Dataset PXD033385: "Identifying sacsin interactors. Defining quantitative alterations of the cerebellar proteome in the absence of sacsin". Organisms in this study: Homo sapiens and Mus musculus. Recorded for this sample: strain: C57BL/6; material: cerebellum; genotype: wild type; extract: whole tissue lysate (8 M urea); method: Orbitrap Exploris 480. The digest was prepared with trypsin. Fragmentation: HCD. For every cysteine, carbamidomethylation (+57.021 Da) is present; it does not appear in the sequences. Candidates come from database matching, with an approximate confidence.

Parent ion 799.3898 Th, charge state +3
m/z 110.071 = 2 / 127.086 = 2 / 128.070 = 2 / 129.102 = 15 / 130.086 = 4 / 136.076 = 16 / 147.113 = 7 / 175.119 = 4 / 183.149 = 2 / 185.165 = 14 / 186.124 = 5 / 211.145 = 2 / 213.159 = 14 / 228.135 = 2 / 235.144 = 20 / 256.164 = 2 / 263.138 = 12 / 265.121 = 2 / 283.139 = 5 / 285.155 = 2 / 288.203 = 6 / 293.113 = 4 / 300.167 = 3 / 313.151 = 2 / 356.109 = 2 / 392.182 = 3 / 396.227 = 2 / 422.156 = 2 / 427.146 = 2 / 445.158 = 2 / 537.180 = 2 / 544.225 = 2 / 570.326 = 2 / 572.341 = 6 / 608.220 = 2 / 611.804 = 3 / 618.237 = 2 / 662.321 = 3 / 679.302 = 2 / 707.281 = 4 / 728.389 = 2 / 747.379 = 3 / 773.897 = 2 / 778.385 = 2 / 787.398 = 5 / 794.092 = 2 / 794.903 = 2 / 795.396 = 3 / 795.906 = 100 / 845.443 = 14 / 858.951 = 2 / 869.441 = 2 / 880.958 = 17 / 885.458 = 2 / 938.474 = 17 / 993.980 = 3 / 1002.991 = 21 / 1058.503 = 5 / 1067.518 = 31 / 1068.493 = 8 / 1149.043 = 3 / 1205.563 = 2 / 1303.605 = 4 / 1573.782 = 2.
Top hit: VYEEDAVPGLTPCRFTGSEIR (confident)
Mods: only the fixed ones
Formula: C104H162N28O35S
Monoisotopic mass: 2395.1478 Da
Mass error: -0.1 ppm
Matched intensity: 70%
From protein: Cytochrome b-c1 complex subunit 1, mitochondrial (Uqcrc1, Q9CZ13)
Neutral mass: 2395.148 Da
Order not shown by the fragments: G9-L10, P12-E19
Labelled peaks:
m/z 110.071 = 2 ? / 127.086 = 2 ? / 128.070 = 2 ? / 129.102 = 15 ? / 130.086 = 4 ? / 136.076 = 16 imm. Y / 147.113 = 7 ? / 175.119 = 4 y1 / 183.149 = 2 ? / 185.165 = 14 ? / 186.124 = 5 ? / 211.145 = 2 ? / 213.159 = 14 ? / 228.135 = 2 ? / 235.144 = 20 a2 / 256.164 = 2 ? / 263.138 = 12 b2 / 265.121 = 2 ? / 283.139 = 5 ? / 285.155 = 2 ? / 288.203 = 6 y2 / 293.113 = 4 YE internal / 300.167 = 3 ? / 313.151 = 2 ? / 356.109 = 2 ? / 392.182 = 3 b3 / 396.227 = 2 ? / 422.156 = 2 YEE internal / 427.146 = 2 ? / 445.158 = 2 EEDA internal / 537.180 = 2 YEED internal / 544.225 = 2 ? / 570.326 = 2 ? / 572.341 = 6 ? / 608.220 = 2 ? / 611.804 = 3 y10 2+ / 618.237 = 2 b5-H2O / 662.321 = 3 y11 2+ / 679.302 = 2 ? / 707.281 = 4 b6 / 728.389 = 2 ? / 747.379 = 3 y13 2+ / 773.897 = 2 ? / 778.385 = 2 ? / 787.398 = 5 y14-NH3 2+ / 794.092 = 2 ? / 794.903 = 2 ? / 795.396 = 3 ? / 795.906 = 100 y14 2+ / 845.443 = 14 y15 2+ / 858.951 = 2 ? / 869.441 = 2 ? / 880.958 = 17 y16 2+ / 885.458 = 2 ? / 938.474 = 17 y17 2+ / 993.980 = 3 y18-H2O 2+ / 1002.991 = 21 y18 2+ / 1058.503 = 5 y19-H2O 2+ / 1067.518 = 31 y19 2+ / 1068.493 = 8 ? / 1149.043 = 3 y20 2+ / 1205.563 = 2 y10-NH3 / 1303.605 = 4 ? / 1573.782 = 2 y14-NH3.